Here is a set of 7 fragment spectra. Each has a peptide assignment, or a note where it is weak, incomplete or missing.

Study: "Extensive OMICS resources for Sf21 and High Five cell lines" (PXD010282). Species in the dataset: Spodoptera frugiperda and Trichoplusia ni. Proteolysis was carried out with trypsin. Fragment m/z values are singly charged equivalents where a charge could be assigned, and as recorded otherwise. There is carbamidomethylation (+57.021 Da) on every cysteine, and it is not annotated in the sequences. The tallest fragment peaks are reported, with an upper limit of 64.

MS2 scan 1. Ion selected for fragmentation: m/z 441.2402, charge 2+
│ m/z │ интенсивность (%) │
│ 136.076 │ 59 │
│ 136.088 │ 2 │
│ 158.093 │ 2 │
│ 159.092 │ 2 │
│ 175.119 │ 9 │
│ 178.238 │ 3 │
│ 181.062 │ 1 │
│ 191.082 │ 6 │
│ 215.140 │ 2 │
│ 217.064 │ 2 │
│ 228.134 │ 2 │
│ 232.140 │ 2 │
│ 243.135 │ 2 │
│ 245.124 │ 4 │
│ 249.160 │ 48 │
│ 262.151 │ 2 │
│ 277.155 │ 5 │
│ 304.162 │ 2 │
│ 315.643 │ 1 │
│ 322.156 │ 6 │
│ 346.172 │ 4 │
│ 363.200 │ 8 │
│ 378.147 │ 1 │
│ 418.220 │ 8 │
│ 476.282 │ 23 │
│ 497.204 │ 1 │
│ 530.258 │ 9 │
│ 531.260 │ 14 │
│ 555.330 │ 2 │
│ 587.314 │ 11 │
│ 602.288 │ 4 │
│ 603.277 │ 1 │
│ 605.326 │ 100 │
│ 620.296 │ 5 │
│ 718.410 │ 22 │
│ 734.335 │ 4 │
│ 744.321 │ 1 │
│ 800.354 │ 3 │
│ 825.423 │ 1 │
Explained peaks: y1 +R = 175.119 | y2 +S = 262.151 | y3 +T = 363.200 | y4 +L = 476.282 | y5 +E = 605.326 | y6 +I = 718.410 | b2 +YI = 277.155 | y1-NH3 = 158.093 | y2-NH3 = 245.124 | y3-NH3 = 346.172 | y5-H2O = 587.314 | a2 = 249.160 | internal LT = 215.140 | internal IE = 243.135 | Imm-Y = 136.076
Top candidate: YIELTSR
Chance of being right: 98%
Mods: none
Calculated monoisotopic mass: 880.4654 Da
Share of listed intensity explained: 78%
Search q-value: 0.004

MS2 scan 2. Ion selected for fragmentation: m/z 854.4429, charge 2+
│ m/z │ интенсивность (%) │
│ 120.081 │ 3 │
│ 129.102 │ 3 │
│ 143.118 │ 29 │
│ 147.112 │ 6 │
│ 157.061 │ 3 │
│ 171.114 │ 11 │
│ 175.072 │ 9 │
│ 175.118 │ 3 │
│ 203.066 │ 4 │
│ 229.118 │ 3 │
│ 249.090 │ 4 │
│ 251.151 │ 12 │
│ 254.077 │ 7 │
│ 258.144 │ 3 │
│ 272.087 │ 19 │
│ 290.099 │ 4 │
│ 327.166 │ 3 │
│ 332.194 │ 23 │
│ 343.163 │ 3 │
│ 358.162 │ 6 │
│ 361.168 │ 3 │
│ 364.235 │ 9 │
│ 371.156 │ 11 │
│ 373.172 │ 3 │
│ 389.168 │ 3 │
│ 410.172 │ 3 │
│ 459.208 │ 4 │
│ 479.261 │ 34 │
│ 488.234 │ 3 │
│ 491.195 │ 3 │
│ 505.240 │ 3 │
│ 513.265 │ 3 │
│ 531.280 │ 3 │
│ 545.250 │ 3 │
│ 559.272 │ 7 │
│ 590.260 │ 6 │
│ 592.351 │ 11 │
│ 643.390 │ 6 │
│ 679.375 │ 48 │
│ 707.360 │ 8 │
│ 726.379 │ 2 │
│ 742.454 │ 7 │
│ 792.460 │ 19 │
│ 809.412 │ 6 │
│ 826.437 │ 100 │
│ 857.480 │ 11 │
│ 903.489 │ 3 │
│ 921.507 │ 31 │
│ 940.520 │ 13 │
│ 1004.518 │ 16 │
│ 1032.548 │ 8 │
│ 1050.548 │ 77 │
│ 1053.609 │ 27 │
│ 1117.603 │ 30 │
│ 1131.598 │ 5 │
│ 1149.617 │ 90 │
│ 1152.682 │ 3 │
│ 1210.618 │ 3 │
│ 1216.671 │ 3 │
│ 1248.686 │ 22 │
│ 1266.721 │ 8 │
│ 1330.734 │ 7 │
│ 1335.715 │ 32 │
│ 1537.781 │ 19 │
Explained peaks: none
Top candidate: unknown

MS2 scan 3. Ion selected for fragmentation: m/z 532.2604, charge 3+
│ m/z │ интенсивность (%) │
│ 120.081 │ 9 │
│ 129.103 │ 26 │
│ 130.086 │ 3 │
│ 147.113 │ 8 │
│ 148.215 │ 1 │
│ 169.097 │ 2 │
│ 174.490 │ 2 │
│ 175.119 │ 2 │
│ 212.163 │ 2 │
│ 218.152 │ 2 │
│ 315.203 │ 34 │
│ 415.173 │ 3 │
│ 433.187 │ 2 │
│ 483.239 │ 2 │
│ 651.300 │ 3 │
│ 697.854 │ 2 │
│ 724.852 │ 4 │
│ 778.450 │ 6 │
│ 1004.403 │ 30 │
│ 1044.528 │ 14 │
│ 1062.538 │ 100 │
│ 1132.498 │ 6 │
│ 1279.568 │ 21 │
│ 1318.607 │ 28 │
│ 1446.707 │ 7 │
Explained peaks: none
Top candidate: not identified

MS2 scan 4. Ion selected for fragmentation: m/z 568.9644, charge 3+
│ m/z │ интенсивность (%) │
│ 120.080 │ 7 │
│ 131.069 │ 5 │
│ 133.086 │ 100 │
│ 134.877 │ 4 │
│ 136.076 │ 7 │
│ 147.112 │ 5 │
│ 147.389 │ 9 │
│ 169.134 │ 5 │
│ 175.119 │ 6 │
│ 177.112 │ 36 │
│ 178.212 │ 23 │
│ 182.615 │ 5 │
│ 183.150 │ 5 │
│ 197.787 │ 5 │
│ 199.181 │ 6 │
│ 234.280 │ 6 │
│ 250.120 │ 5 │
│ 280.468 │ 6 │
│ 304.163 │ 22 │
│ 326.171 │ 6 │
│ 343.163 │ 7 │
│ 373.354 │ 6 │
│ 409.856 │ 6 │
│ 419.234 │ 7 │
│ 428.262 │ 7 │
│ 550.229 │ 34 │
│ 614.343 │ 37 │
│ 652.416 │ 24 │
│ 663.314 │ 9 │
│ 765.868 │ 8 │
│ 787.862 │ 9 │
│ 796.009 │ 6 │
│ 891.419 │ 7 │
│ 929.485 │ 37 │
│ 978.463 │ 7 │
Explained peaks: y1 +R = 175.119 | y2 +E = 304.163 | y4 +MD = 550.229 | y5 +L = 663.314 | y7 +DL = 891.419 | y8 +S = 978.463 | b4 = 428.262 | b5 +W = 614.343 | b8 +LSD = 929.485
Top candidate: RASLWLSDLLMDER
Chance of being right: 99%
Mods: none
Calculated monoisotopic mass: 1703.8665 Da
Share of listed intensity explained: 34%
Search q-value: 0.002

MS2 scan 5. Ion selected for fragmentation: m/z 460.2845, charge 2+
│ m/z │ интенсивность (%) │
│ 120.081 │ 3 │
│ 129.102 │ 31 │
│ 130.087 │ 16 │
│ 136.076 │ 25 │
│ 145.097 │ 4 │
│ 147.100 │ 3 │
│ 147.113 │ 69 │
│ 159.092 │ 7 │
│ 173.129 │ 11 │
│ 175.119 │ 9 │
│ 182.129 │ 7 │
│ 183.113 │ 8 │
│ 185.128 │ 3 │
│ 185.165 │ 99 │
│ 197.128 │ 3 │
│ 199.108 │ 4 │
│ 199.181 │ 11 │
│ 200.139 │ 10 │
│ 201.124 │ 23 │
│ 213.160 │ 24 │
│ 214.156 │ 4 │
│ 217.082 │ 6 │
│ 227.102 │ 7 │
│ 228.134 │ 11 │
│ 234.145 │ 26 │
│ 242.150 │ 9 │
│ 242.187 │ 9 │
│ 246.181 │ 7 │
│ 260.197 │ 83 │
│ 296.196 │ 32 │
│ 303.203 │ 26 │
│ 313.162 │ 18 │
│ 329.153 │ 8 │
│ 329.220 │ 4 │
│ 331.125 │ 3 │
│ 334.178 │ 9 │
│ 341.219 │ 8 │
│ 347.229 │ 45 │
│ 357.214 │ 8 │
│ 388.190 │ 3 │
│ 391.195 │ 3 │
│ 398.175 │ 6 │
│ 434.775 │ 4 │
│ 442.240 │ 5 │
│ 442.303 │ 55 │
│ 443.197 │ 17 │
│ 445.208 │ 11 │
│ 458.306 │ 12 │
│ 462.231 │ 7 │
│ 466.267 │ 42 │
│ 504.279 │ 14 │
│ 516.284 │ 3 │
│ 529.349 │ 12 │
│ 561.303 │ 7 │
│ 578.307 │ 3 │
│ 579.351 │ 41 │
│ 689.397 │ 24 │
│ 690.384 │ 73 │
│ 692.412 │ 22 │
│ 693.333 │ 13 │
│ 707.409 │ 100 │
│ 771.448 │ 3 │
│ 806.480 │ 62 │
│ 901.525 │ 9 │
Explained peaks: y1 +K = 147.113 | y2 +V = 246.181 | y3 +G = 303.203 | y4 +Y = 466.267 | y5 +L = 579.351 | y6 +Q = 707.409 | y7 +V = 806.480 | b2 +IV = 213.160 | b3 +Q = 341.219 | y1-H2O = 129.102 | y1-NH3 = 130.087 | y6-NH3 = 690.384 | a2 = 185.165 | internal VQ-CO = 200.139 | internal QL-CO = 214.156 | internal VQ = 228.134 | internal QL = 242.150 | internal LYG = 334.178 | internal VQLY = 504.279 | Imm-Y = 136.076
Top candidate: IVQLYGVK
Chance of being right: 99%
Mods: none
Calculated monoisotopic mass: 918.5539 Da
Share of listed intensity explained: 54%
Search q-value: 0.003

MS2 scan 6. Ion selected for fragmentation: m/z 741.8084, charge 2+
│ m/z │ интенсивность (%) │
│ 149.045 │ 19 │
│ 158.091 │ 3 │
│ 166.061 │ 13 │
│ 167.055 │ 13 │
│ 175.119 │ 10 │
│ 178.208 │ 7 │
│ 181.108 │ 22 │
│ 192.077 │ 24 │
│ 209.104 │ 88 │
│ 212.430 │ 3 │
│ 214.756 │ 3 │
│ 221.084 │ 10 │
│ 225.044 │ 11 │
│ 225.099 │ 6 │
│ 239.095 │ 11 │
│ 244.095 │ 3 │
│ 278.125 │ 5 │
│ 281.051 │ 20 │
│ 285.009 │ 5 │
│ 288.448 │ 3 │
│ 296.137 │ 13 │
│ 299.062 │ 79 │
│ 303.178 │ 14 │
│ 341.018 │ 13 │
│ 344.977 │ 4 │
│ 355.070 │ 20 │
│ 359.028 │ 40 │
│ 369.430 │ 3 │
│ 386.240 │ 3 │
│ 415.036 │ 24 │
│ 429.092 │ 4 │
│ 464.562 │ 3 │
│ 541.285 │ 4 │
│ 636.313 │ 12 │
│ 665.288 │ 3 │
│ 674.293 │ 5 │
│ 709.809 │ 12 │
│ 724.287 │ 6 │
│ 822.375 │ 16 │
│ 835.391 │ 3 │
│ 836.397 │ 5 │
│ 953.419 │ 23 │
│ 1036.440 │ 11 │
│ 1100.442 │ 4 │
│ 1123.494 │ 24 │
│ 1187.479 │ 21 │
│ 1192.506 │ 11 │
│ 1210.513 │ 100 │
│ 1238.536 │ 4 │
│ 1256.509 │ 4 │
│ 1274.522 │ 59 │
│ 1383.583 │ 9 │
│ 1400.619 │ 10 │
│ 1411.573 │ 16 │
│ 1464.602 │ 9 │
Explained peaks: y1 +R = 175.119 | y2 +Q = 303.178 | y5 +GFE = 636.313 | y7 +GE = 822.375 | y8 +M = 953.419 | y9 +M[+15.9949] = 1100.442 | y10 +S = 1187.479 | y11 +S = 1274.522 | y12 +H = 1411.573 | b2 +AH = 209.104 | b3 +S = 296.137 | y1-NH3 = 158.091 | y11-CH4SO = 1210.513 | y11-H2O = 1256.509 | b3-H2O = 278.125 | a2 = 181.108 | p-CH4SO++ = 709.809 | internal GEG = 244.095
Top candidate: AHSSM[+15.9949]MGEGFEQR
Chance of being right: 95%
Mods: oxidation on M5
Calculated monoisotopic mass: 1481.6027 Da
Share of listed intensity explained: 49%
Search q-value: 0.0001

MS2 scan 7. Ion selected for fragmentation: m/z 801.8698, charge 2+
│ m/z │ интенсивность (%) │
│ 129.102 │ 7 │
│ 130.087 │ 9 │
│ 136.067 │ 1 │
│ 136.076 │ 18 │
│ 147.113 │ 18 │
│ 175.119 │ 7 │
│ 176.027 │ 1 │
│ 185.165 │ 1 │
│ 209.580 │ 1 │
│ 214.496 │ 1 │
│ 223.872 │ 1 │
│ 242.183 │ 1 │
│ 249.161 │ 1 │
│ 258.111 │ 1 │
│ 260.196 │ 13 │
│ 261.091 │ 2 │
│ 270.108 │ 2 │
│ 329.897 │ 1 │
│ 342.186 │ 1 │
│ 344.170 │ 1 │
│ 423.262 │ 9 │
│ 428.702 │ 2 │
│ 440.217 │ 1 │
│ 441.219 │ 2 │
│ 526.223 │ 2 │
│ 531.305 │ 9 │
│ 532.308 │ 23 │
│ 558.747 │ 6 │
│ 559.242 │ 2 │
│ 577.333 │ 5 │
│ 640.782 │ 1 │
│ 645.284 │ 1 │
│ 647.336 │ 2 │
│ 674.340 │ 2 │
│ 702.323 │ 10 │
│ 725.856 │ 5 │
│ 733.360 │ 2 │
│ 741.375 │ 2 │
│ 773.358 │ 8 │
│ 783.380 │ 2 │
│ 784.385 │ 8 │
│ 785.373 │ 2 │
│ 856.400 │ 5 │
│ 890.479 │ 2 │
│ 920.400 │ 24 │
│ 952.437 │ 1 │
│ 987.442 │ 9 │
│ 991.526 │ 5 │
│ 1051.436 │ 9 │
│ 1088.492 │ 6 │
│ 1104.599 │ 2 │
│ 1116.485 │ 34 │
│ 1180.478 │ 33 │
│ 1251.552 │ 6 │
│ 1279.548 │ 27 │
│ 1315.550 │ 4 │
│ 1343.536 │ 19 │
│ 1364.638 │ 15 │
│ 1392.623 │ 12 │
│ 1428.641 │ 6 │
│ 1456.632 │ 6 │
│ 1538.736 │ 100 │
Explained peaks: y1 +K = 147.113 | y2 +L = 260.196 | y3 +Y = 423.262 | b6 = 702.323 | b7 +A = 773.358 | b8 +M[+15.9949] = 920.400 | b9 +M = 1051.436 | b9++ = 526.223 | b10 +E = 1180.478 | b11 +Y = 1343.536 | b12 +L = 1456.632 | y1-H2O = 129.102 | y1-NH3 = 130.087 | y8-CH4SO = 952.437 | b4-NH3 = 441.219 | b8-CH4SO = 856.400 | b9-CH4SO = 987.442 | b10-CH4SO = 1116.485 | b11-CH4SO = 1279.548 | b12-CH4SO = 1392.623 | a11 = 1315.550 | Imm-Y = 136.076
Top candidate: GMLREDAM[+15.9949]MEYLK
Chance of being right: 95%
Mods: oxidation on M8
Calculated monoisotopic mass: 1601.7252 Da
Share of listed intensity explained: 54%
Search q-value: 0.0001